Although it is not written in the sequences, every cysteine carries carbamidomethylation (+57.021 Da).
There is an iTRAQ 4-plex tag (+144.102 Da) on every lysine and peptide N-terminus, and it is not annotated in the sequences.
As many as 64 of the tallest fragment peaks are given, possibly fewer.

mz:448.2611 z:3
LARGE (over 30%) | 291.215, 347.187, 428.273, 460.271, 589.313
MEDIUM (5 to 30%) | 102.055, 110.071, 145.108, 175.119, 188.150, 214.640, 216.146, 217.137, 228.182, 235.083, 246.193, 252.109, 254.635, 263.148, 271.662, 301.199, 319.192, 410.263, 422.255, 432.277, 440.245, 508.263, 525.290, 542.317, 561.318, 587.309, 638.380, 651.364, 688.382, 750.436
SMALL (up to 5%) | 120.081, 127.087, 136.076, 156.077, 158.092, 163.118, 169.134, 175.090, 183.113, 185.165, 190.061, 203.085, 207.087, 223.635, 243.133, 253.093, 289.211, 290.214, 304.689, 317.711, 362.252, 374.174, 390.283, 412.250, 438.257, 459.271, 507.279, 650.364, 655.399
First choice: AMIEVINHK
Match confidence: 0.99
Backbone bonds with an ion: 8 of 8
Neutral mass: 1341.761 Da
Explained peaks:
102.055,immonium E
110.071,immonium H
145.108,whole tag
188.150,a1
214.640,y2++
216.146,b1
243.133,internal IE
252.109,internal NH
263.148,y3-NH3++
271.662,y3++
291.215,y1
319.192,a2
347.187,b2
374.174,internal MIE
410.263,y2-H2O
428.273,y2
432.277,a3
460.271,b3
525.290,y3-NH3
542.317,y3
561.318,a4
589.313,b4
638.380,y4-NH3
655.399,y4
688.382,b5

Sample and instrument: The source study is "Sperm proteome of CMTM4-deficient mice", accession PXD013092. The specimen is from Mus musculus. Proteolysis: trypsin. Note that the instrument was Q Exactive.